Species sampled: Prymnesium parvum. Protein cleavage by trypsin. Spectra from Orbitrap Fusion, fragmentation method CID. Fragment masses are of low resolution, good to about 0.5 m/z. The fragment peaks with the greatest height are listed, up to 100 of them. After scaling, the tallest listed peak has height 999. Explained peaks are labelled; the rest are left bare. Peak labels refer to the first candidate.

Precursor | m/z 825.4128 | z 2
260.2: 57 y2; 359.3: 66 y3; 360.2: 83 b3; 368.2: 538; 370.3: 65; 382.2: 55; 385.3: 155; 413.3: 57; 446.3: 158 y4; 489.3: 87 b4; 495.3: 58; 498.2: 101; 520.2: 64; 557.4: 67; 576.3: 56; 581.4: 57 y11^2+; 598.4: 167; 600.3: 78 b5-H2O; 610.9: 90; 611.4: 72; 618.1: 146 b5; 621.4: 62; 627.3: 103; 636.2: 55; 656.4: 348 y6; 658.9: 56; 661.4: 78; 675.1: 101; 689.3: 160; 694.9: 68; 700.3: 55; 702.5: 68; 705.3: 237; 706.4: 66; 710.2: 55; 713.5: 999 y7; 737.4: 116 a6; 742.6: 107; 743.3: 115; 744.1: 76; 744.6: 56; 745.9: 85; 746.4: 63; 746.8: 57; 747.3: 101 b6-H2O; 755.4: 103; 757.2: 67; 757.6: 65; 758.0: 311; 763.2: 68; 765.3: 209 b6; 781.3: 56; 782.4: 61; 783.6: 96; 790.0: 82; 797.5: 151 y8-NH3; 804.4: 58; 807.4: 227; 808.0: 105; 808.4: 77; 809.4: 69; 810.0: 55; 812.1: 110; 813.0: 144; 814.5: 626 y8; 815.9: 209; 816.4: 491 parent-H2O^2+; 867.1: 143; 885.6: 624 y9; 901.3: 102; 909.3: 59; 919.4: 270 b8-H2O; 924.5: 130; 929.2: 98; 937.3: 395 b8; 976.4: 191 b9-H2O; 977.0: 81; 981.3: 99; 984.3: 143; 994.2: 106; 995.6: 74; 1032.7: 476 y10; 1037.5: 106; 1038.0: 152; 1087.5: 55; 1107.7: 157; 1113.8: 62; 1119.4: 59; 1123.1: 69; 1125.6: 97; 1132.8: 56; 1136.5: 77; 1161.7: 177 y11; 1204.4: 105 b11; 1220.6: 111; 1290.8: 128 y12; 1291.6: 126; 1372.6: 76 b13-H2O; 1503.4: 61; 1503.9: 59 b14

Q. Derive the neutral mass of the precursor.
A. Taking the proton mass 1.00728 off the m/z and then multiplying by 2 gives 1648.811 Da.

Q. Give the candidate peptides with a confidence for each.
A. TEEEEFATGPLSVLK
Est. probability: 99%

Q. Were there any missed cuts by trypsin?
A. Missed sites: 0.